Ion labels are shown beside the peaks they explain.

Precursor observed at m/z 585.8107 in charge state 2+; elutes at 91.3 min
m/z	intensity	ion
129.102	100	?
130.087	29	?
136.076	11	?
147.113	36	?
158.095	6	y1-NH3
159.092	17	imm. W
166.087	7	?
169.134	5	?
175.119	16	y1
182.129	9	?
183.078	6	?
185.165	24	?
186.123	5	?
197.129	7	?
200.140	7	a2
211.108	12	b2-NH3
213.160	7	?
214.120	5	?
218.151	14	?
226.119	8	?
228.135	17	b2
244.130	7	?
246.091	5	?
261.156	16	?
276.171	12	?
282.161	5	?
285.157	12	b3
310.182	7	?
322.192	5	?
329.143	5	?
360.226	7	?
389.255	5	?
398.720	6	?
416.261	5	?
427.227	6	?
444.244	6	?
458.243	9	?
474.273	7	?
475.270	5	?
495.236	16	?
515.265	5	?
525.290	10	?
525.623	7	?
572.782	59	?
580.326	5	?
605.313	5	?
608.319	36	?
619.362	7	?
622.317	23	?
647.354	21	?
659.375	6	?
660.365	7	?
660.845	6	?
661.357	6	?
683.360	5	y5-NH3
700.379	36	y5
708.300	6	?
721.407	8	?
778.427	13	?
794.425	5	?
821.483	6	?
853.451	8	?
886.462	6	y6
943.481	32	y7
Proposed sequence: VQGWPLWER
Confidence in the match: 90%
Mods: none
Formula: C56H79N15O13
Calculated mass: 1169.5982 Da
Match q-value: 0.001
Neutral mass: 1169.607 Da
Order taken from the database: V1-Q2, P5-E8

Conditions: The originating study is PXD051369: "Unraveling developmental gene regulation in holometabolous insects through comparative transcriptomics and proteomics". The sample originates from Bombyx mori. Experimental condition: material: whole animal; time: pupa, day 3 post-pupation; stage: pupa. Proteins were cut into peptides with trypsin. The instrument in this experiment was Orbitrap Exploris 480; ions were fragmented by HCD.